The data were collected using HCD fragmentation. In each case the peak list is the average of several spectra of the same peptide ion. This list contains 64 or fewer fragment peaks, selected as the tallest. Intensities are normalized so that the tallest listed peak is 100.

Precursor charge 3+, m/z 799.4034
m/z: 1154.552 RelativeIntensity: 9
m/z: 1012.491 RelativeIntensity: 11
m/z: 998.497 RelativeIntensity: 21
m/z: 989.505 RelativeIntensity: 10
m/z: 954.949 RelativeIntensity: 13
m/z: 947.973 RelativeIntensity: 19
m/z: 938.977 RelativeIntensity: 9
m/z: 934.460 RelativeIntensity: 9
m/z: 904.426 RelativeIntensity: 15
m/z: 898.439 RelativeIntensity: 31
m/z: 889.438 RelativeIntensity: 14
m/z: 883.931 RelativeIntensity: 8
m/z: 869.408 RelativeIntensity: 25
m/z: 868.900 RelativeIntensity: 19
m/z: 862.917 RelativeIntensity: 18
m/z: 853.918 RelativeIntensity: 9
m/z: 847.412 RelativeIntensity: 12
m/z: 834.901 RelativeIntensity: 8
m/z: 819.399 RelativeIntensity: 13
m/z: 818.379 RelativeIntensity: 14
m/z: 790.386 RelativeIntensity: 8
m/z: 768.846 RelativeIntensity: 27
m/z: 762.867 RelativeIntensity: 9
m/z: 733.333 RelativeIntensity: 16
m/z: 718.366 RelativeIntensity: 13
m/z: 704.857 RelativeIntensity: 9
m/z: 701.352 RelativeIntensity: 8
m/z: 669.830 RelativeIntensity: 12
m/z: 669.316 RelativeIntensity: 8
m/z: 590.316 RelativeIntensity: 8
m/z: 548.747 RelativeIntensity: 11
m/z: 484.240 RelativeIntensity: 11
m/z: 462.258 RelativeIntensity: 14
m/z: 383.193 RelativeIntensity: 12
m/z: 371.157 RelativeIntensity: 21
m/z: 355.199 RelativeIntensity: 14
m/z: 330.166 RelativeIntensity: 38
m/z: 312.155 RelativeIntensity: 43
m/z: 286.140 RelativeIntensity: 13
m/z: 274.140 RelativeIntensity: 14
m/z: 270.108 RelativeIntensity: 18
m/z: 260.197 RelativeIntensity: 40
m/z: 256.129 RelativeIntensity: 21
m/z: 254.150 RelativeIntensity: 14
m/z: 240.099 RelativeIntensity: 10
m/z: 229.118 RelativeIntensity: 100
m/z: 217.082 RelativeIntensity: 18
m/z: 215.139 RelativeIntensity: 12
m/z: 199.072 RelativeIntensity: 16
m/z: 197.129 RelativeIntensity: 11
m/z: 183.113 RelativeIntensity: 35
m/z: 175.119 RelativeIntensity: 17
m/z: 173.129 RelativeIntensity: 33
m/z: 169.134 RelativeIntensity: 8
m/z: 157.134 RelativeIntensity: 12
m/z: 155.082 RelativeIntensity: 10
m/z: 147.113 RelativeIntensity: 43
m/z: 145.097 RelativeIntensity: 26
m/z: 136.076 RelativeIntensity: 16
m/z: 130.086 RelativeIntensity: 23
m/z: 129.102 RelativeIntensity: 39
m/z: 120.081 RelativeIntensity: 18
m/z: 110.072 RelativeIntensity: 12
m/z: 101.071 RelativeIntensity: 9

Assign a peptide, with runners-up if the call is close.
LDTATVASLGEAIGVLEQQSDLK with a potassium ion in place of a proton (+37.956 Da) (unlocalised)
Reliability: 99%

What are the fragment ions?
m/z 147.11: y1
m/z 260.20: y2
m/z 462.26: y4
m/z 590.32: y5
m/z 718.37: y6
m/z 1154.55: y10
m/z 669.83: y12²⁺
m/z 762.87: y14²⁺
m/z 819.40: y15²⁺
m/z 862.92: y16²⁺
m/z 898.44: y17²⁺
m/z 947.97: y18²⁺
m/z 998.50: y19²⁺
m/z 229.12: b2
m/z 330.17: b3
m/z 129.10: y1-H2O
m/z 130.09: y1-NH3
m/z 701.35: y6-NH3
m/z 853.92: y16-H2O²⁺
m/z 889.44: y17-H2O²⁺
m/z 938.98: y18-H2O²⁺
m/z 989.51: y19-H2O²⁺
m/z 312.16: b3-H2O
m/z 383.19: b4-H2O
m/z 484.24: b5-H2O
m/z 199.07: int DT-H2O
m/z 217.08: int DT
m/z 256.13: int TAT-H2O
m/z 274.14: int TAT
m/z 101.07: Imm-Q

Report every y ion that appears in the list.
y1, y2, y4, y5, y6, y10, y12, y14, y15, y16, y17, y18 and y19.

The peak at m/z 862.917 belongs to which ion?
The signal at m/z 862.917 corresponds to y16²⁺, namely the last 16 residues (SLGEAIGVLEQQSDLK), charge 2+.